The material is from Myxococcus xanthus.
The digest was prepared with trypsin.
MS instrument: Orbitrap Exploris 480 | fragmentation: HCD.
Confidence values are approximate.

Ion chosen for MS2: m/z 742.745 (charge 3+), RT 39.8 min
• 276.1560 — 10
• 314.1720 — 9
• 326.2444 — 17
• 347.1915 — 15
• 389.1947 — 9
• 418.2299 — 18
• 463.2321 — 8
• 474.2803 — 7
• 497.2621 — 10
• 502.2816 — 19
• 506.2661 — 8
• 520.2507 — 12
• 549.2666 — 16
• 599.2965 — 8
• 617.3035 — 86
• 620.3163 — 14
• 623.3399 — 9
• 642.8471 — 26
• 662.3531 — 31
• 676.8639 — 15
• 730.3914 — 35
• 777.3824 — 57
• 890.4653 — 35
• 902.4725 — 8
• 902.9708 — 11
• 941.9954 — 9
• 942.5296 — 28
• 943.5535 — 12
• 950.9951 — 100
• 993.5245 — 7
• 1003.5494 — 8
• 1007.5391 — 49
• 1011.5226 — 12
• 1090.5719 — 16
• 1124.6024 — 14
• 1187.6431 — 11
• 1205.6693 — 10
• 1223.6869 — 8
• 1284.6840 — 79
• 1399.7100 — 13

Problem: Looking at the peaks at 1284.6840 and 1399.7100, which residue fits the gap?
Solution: Taking the difference yields 115.0260, in agreement with aspartate (D), residue mass 115.0269.

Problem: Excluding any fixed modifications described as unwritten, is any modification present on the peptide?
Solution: No reportable modification.

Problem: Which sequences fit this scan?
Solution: LVLPGPHLDPPSLLDLMAAEK
Posterior probability: 99%
Also possible: none

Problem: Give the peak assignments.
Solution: y2 = 276.1560, y3 = 347.1915, y4 = 418.2299, y5 = 549.2666, y6 = 662.3531, y7 = 777.3824, y7^2 = 389.1947, y8 = 890.4653, y9 = 1003.5494, y9^2 = 502.2816, y10 = 1090.5719, y11 = 1187.6431, y12 = 1284.6840, y12^2 = 642.8471, y13 = 1399.7100, y17^2 = 902.4725, y18^2 = 950.9951, y19^2 = 1007.5391, b3 = 326.2444, b9 = 942.5296, b12 = 1223.6869, y18-H2O^2 = 941.9954, b12-H2O = 1205.6693, internal PHLD = 463.2321, internal PGPHLD = 617.3035, internal PPSLLD = 623.3399, y17^2 isotope = 902.9708

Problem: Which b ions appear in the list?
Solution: b3, b9 and b12.

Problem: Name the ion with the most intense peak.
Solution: m/z 950.9951 represents y18^2, namely the last 18 residues (PGPHLDPPSLLDLMAAEK), charge 2+.